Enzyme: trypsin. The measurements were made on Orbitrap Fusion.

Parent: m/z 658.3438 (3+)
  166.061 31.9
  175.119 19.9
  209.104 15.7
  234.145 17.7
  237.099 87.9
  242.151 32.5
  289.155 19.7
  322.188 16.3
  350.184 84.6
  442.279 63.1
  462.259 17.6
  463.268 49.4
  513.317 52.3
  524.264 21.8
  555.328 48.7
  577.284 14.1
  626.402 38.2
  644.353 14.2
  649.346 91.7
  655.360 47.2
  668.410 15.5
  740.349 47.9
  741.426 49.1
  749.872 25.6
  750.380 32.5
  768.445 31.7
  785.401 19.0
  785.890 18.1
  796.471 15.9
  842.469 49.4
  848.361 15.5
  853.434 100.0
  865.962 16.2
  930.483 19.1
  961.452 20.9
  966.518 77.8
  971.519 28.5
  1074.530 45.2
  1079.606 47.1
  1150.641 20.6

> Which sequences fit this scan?
  GHFSILISM[+15.9949]ETDLAPVAR - almost certain

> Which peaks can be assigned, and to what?
y1 (175.119), y4 (442.279), y5 (513.317), b5-H2O (524.264), y6 (626.402), b6 (655.360), y7 (741.426), b7 (768.445), y8 (842.469), y9 (971.519)

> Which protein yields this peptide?
Alpha-2-macroglobulin-P (A2m, Q6GQT1), residues 528 to 545.

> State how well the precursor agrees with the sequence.
The m/z should be 658.3435 in theory, so the error is +0.4 ppm.

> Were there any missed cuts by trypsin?
Missed cleavages: none.